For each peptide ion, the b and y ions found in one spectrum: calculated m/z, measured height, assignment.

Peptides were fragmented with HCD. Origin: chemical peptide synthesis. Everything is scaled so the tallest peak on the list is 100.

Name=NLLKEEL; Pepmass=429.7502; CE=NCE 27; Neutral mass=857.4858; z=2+
#mz;RA (%);ion
132.10;16;y1+
228.13;60;b2+
316.19;4;y5++
341.22;20;b3+
372.73;2;y6++
469.31;2;b4+
518.28;53;y4+
598.36;9;b5+
631.37;100;y5+
727.40;6;b6+
744.45;4;y6+

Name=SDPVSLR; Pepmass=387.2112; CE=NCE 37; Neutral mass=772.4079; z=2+
#mz;RA (%);ion
175.12;49;y1+
203.07;12;b2+
286.18;14;y5++
288.20;8;y2+
375.24;100;y3+
474.30;98;y4+
571.36;70;y5+

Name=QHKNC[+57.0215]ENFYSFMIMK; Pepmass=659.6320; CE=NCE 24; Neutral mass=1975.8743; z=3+
#mz;RA (%);ion
147.11;18;y1+
266.12;3;b2+
278.15;26;y2+
391.24;5;y3+
399.17;5;b6++
456.19;4;b7++
460.22;11;y7++
522.28;5;y4+
529.73;9;b8++
611.26;10;b9++
669.35;24;y5+
756.38;100;y6+
793.83;5;b12++
850.37;5;b13++
856.39;22;y13++
919.44;86;y7+
924.92;3;y14++
1066.51;32;y8+
1180.55;10;y9+

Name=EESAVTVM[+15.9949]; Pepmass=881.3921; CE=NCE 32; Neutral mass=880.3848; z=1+
#mz;RA (%);ion
166.05;100;y1+
259.09;12;b2+
265.12;42;y2+
346.12;18;b3+
366.17;26;y3+
417.16;24;b4+
516.23;17;b5+
617.28;10;b6+
716.35;25;b7+

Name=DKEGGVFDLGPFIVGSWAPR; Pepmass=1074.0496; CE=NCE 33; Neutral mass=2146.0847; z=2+
#mz;RA (%);ion
175.12;7;y1+
244.13;13;b2+
272.17;23;y2+
343.21;15;y3+
373.17;19;b3+
430.19;7;b4+
487.21;8;b5+
529.29;9;y4+
586.28;27;b6+
616.32;7;y5+
673.34;47;y6+
688.35;2;b13++
733.35;16;b7+
772.41;36;y7+
848.38;28;b8+
885.49;13;y8+
961.46;15;b9+
1016.54;10;y19++
1018.48;9;b10+
1032.56;4;y9+
1129.62;57;y10+
1186.64;100;y11+
1299.72;58;y12+
1375.69;5;b13+
1414.75;32;y13+
1474.76;4;b14+
1561.82;39;y14+
1660.88;3;y15+
1717.91;6;y16+
1774.93;8;y17+
1903.97;1;y18+

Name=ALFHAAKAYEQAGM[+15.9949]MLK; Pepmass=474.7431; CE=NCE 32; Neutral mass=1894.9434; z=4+
#mz;RA (%);ion
147.11;57;y1+
185.13;33;b2+
260.20;38;y2+
333.67;4;y6++
391.24;27;y3+
405.73;3;b8++
469.26;18;b4+
487.27;5;b9++
522.26;26;y14+++
538.27;26;y4+
540.29;19;b5+
551.79;31;b10++
571.28;15;y15+++
579.27;4;y10++
595.29;100;y5+
611.33;22;b6+
615.82;16;b11++
643.32;10;y11++
651.34;9;b12++
666.33;59;y6+
714.35;19;y13++
739.42;11;b7+
794.39;10;y7+
810.46;5;b8+
1157.53;4;y10+

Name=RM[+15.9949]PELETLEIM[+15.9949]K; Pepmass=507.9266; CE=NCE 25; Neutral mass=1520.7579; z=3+
#mz;RA (%);ion
147.11;14;y1+
265.62;47;b4++
294.15;22;y2+
304.14;24;b2+
322.17;11;b5++
325.18;22;y5++
375.71;32;y6++
386.69;27;b6++
407.23;32;y3+
437.21;30;b7++
440.23;2;y7++
493.75;3;b8++
530.24;96;b4+
536.27;89;y4+
558.27;7;b9++
643.32;88;b5+
649.36;56;y5+
750.41;100;y6+
873.41;37;b7+
879.45;31;y7+
992.53;7;y8+
1115.54;5;b9+